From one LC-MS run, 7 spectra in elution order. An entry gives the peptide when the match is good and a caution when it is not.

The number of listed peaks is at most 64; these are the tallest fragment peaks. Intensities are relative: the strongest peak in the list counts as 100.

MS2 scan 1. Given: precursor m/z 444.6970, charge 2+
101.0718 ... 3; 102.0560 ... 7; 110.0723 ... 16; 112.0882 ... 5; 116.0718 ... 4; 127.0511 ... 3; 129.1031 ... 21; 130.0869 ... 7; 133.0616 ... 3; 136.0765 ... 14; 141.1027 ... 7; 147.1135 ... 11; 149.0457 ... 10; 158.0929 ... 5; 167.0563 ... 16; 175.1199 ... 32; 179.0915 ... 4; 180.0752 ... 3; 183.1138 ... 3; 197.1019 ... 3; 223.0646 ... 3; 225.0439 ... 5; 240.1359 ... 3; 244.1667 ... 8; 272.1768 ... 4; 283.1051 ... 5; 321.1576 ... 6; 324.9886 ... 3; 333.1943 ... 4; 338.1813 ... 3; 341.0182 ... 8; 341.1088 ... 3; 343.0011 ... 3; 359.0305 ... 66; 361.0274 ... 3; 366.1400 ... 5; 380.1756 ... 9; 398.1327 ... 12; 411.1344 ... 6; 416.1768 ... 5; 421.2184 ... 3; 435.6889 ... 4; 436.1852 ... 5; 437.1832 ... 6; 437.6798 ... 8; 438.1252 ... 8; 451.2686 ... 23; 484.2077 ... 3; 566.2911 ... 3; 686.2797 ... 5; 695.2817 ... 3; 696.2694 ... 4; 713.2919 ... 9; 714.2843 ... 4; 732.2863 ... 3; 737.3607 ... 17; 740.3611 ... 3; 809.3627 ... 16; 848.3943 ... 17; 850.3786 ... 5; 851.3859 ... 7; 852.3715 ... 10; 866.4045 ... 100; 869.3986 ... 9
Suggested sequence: EGNDLYR and a sodium ion in place of a proton (+21.982 Da), position not fixed by the fragments (confidence 0.90)
Protein match: ATP synthase subunit beta (ATP2, A0A1D8PKZ9)
Matched peaks: 175.1199 -> y1+; 338.1813 -> y2+; 451.2686 -> y3+; 566.2911 -> y4+; 737.3607 -> y6+; 438.1252 -> b4+; 158.0929 -> y1-NH3+; 321.1576 -> y2-NH3+; 696.2694 -> b6-H2O+; 435.6889 -> p-H2O++; 436.1852 -> p-NH3++; 112.0882 -> Imm-R-NH3; 136.0765 -> Imm-Y

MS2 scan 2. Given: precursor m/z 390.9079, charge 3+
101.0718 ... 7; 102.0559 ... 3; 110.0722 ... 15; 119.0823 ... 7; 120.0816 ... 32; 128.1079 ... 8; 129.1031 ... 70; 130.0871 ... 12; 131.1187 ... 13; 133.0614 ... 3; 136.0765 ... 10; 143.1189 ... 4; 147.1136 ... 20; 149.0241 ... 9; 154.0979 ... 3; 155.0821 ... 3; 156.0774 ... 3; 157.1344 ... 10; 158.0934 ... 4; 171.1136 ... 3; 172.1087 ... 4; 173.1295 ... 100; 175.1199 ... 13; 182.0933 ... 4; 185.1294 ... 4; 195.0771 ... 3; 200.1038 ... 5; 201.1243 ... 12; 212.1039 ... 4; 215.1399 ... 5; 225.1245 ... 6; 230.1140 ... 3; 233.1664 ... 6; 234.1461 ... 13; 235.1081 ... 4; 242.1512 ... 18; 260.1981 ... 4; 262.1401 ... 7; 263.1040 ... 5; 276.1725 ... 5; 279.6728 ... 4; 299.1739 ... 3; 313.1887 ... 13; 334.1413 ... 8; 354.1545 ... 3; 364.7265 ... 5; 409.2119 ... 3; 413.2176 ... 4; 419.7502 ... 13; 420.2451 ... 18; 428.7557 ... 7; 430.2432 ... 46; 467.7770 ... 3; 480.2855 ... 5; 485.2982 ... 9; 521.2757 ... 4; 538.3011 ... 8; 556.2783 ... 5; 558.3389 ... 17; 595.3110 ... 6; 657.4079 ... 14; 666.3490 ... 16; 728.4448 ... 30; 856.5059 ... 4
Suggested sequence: SIIQAVKPTGR selected as M+1 (confidence 0.99)
Calculated monoisotopic mass: 1168.6928 Da | Cleavages seen: 7 of 10 | Protein match: Protein-transporting protein (SEC63, A0A1D8PSM6)
Matched peaks: 175.1199 -> y1+; 430.2432 -> y4+; 558.3389 -> y5+; 279.6728 -> y5++; 657.4079 -> y6+; 728.4448 -> y7+; 364.7265 -> y7++; 856.5059 -> y8+; 428.7557 -> y8++; 485.2982 -> y9++; 201.1243 -> b2+; 158.0934 -> y1-NH3+; 413.2176 -> y4-NH3+; 419.7502 -> y8-H2O++; 420.2451 -> y8-NH3++; 173.1295 -> a2+; 143.1189 -> int(AV-CO); 171.1136 -> int(AV); 172.1087 -> int(QA-CO); 200.1038 -> int(QA); 242.1512 -> int(IQ); 299.1739 -> int(QAV); 313.1887 -> int(IQA); 101.0718 -> Imm-Q

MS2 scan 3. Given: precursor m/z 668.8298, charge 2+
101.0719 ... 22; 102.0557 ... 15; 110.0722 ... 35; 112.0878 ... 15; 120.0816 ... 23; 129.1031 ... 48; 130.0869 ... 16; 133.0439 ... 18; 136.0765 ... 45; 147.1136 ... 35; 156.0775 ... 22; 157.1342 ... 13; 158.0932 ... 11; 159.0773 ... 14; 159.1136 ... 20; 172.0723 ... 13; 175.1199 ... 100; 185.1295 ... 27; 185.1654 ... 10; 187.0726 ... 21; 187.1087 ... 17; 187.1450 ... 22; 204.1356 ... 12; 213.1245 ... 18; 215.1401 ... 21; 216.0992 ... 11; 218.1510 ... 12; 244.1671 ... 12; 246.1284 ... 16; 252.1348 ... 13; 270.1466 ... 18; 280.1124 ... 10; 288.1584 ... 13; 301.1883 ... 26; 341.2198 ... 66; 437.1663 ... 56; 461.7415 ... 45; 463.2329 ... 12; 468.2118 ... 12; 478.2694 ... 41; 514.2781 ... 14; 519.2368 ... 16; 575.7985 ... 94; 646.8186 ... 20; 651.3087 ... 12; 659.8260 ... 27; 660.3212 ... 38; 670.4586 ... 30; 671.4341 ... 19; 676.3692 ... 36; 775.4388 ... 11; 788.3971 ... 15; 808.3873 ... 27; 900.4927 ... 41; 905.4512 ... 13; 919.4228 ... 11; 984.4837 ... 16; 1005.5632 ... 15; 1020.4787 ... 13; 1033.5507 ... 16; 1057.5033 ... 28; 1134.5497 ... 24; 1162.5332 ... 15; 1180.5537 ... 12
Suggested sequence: unknown

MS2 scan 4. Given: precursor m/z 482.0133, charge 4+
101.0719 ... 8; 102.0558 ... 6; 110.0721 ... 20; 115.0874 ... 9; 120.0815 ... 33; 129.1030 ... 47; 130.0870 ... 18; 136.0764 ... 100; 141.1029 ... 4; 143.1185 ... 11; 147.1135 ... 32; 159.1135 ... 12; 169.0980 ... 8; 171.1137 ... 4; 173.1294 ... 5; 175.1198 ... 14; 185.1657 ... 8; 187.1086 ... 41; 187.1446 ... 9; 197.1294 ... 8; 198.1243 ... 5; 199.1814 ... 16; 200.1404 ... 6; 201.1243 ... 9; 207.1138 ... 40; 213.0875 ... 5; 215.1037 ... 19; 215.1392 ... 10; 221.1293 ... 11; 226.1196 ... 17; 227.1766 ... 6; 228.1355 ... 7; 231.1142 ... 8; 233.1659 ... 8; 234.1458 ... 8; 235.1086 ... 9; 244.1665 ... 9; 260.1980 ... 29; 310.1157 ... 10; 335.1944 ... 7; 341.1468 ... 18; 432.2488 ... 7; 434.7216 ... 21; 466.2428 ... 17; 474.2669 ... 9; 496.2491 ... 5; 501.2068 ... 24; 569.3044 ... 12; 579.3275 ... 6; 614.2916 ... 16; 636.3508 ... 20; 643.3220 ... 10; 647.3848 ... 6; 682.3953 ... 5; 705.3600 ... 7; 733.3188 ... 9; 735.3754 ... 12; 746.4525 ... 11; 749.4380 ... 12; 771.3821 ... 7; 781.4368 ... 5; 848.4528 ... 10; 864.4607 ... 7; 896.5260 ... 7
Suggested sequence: YAPQDPDKLTLIHGDLK selected as M+1 (confidence 0.90)
Calculated monoisotopic mass: 1923.0102 Da | Cleavages seen: 7 of 16 | Protein match: Protein kinase domain-containing protein (CAALFM_CR07700WA, A0A1D8PTJ6)
Matched peaks: 147.1135 -> y1+; 260.1980 -> y2+; 432.2488 -> y4+; 569.3044 -> y5+; 682.3953 -> y6+; 228.1355 -> y6+++; 896.5260 -> y8+; 235.1086 -> b2+; 129.1030 -> y1-H2O+; 130.0870 -> y1-NH3+; 207.1138 -> a2+; 310.1157 -> int(HGD); 341.1468 -> int(PQD); 101.0719 -> Imm-Q; 110.0721 -> Imm-H; 136.0764 -> Imm-Y

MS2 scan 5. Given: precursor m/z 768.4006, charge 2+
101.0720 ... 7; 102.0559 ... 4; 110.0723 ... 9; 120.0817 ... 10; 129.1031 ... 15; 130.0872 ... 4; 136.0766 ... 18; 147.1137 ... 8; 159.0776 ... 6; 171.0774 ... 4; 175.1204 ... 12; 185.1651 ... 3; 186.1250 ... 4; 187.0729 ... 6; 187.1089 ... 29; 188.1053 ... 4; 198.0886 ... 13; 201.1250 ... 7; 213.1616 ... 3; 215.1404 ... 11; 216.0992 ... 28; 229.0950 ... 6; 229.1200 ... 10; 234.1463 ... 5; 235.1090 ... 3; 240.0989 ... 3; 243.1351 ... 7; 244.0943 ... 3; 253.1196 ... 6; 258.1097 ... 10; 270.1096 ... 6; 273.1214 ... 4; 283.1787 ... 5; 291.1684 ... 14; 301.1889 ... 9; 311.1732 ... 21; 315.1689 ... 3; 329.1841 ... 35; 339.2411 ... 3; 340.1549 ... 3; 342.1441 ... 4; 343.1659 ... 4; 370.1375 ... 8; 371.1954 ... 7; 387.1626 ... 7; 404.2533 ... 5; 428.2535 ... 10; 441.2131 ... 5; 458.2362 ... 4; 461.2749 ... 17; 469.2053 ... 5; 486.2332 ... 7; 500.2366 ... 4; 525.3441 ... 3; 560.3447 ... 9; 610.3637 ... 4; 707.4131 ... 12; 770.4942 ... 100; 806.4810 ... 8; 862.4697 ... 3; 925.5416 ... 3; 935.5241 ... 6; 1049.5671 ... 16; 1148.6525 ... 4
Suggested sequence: TGNNVNEVFVGIGSK selected as M+1 (confidence 0.99)
Calculated monoisotopic mass: 1533.7787 Da | Cleavages seen: 13 of 14 | Protein match: Rab family GTPase (VPS21, Q59X89)
Matched peaks: 147.1137 -> y1+; 234.1463 -> y2+; 291.1684 -> y3+; 404.2533 -> y4+; 461.2749 -> y5+; 560.3447 -> y6+; 707.4131 -> y7+; 806.4810 -> y8+; 935.5241 -> y9+; 1049.5671 -> y10+; 159.0776 -> b2+; 273.1214 -> b3+; 387.1626 -> b4+; 486.2332 -> b5+; 129.1031 -> y1-H2O+; 130.0872 -> y1-NH3+; 370.1375 -> b4-NH3+; 469.2053 -> b5-NH3+; 458.2362 -> a5+; 315.1689 -> int(GIGS); 343.1659 -> int(VNE); 102.0559 -> Imm-E; 120.0817 -> Imm-F

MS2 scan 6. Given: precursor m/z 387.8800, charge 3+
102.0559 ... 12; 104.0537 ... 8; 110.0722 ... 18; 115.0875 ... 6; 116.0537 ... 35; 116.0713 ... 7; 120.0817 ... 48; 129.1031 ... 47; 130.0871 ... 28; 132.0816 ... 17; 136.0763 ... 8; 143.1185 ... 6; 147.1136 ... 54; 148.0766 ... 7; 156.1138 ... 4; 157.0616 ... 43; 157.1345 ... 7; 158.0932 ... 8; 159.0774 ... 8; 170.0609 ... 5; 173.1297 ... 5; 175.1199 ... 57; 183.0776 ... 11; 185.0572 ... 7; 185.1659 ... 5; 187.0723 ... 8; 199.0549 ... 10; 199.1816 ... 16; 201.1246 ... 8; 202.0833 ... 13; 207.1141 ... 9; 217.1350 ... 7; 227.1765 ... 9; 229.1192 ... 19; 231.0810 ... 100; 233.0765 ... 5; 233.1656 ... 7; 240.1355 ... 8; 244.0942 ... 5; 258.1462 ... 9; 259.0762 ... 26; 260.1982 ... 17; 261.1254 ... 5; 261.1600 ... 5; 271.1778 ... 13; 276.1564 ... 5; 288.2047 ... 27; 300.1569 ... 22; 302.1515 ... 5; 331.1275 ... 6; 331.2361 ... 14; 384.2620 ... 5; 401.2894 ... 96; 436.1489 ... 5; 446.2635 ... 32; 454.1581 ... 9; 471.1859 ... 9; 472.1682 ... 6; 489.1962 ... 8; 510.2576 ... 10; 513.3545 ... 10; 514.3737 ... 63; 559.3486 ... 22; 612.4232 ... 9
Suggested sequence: SNETGILDAIK selected as M+1 (confidence 0.99)
Calculated monoisotopic mass: 1159.6085 Da | Cleavages seen: 8 of 10 | Protein match: ATP synthase subunit alpha (ATP1, A0A1D8PDC4)
Matched peaks: 147.1136 -> y1+; 260.1982 -> y2+; 331.2361 -> y3+; 446.2635 -> y4+; 559.3486 -> y5+; 202.0833 -> b2+; 331.1275 -> b3+; 489.1962 -> b5+; 129.1031 -> y1-H2O+; 130.0871 -> y1-NH3+; 185.0572 -> b2-NH3+; 471.1859 -> b5-H2O+; 472.1682 -> b5-NH3+; 102.0559 -> Imm-E

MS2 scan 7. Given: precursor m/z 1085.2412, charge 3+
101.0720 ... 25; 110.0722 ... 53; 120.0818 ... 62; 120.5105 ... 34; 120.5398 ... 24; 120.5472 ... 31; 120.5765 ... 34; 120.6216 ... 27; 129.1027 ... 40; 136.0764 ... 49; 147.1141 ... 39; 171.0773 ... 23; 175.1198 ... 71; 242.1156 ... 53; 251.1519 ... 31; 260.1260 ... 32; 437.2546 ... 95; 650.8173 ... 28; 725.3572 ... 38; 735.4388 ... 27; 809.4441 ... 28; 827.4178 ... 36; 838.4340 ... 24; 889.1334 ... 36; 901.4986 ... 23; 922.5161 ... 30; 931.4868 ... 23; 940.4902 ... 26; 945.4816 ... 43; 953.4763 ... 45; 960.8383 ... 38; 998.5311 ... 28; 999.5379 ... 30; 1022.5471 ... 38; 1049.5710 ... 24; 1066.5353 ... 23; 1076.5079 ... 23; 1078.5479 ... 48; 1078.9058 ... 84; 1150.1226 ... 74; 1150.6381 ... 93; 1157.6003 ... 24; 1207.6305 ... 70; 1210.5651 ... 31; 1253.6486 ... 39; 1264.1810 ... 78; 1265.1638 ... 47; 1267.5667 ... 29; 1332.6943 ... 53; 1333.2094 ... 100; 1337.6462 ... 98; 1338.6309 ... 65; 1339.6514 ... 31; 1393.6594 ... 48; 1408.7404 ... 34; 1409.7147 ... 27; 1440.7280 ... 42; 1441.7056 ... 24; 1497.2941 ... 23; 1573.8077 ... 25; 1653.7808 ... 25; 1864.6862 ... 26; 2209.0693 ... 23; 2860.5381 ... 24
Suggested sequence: TSALSQHIDKPVVEEIRETQELPVDYVR selected as M+2 (confidence 0.90)
Calculated monoisotopic mass: 3250.6834 Da | Cleavages seen: 8 of 27 | Protein match: Mitochondrial 37S ribosomal protein MRPS16 (CAALFM_C701020CA, A0A1D8PQR2)
Matched peaks: 175.1198 -> y1+; 437.2546 -> y3+; 809.4441 -> y13++; 1150.1226 -> y19++; 1207.6305 -> y20++; 1264.1810 -> y21++; 1332.6943 -> y22++; 260.1260 -> b3+; 725.3572 -> b7+; 838.4340 -> b8+; 953.4763 -> b9+; 171.0773 -> b2-H2O+; 242.1156 -> b3-H2O+; 1078.5479 -> p-H2O+++; 1078.9058 -> p-NH3+++; 101.0720 -> Imm-Q; 110.0722 -> Imm-H; 136.0764 -> Imm-Y

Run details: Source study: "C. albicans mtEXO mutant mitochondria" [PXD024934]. Species sampled: Candida albicans. Sample conditions: material: isolated mitochondria; extract: FASP trypsin digest. Proteolysis was carried out with trypsin. The measurements used LTQ Orbitrap Elite as the mass spectrometer and HCD for fragmentation.